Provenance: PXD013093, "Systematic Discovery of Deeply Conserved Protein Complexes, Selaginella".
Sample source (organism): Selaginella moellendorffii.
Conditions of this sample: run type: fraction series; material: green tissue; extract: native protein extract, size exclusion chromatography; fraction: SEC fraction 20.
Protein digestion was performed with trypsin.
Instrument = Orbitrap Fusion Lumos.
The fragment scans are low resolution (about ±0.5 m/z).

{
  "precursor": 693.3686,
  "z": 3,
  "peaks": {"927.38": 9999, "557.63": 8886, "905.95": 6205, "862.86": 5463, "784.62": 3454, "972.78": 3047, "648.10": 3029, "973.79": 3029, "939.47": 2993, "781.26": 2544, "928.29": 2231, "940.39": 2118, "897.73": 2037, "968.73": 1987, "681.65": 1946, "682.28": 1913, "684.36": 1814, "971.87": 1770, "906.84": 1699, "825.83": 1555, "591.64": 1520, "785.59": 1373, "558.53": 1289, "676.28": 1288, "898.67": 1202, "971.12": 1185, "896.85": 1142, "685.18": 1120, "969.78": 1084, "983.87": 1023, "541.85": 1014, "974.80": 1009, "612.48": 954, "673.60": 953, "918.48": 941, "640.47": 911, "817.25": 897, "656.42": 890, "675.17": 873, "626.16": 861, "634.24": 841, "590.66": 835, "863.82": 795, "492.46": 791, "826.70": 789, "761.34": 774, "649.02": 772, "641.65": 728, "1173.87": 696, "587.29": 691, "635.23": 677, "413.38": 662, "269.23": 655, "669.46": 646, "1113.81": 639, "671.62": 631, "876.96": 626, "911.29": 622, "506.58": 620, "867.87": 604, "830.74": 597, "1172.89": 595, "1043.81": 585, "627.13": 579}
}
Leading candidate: HMGLTDKDIVALSGGHTLGR 0.99
Modified residues: none
Molecular formula: C88H148N28O28S
Theoretical neutral mass: 2077.0739 Da
Share of listed intensity explained: 24%
Bond coverage: 9 of 19
Measured neutral mass: 2077.084 Da
Fragment ions:
905.95	y18^2
784.62	y8
648.10	b12^2 or y19^3
897.73	y9
968.73	y10
785.59	y8+i
971.12	y19^2
896.85	y18-18^2
969.78	y10+i
640.47	y6
817.25	b16^2
269.23	b2
506.58	b9^2
867.87	b17^2